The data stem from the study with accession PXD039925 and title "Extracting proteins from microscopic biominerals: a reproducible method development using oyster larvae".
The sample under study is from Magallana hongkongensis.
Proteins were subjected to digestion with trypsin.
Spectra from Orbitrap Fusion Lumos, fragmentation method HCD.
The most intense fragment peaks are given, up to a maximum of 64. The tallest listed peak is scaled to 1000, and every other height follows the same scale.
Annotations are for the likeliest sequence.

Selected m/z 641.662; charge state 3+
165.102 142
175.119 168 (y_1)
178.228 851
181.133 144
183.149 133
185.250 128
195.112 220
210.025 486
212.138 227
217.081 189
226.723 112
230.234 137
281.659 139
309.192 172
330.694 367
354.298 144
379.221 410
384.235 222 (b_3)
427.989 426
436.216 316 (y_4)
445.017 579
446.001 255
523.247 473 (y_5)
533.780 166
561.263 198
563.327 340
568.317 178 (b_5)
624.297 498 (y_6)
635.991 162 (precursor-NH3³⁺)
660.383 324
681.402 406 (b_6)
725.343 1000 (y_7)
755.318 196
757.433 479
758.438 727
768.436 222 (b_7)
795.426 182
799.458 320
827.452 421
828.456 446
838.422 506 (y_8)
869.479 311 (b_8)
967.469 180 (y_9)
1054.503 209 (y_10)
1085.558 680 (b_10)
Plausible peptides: {"RNLPSISTSELTTSSSSR": "almost certain"}
Chemical formula: C77H135N25O32; Theoretical neutral mass: 1921.9705 Da; Matched intensity: 38%; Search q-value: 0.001; From protein: Uncharacterized protein (CGI_10009871, K1QC14); Location: 746-763; Order taken from the database: R1-L3, P4-S5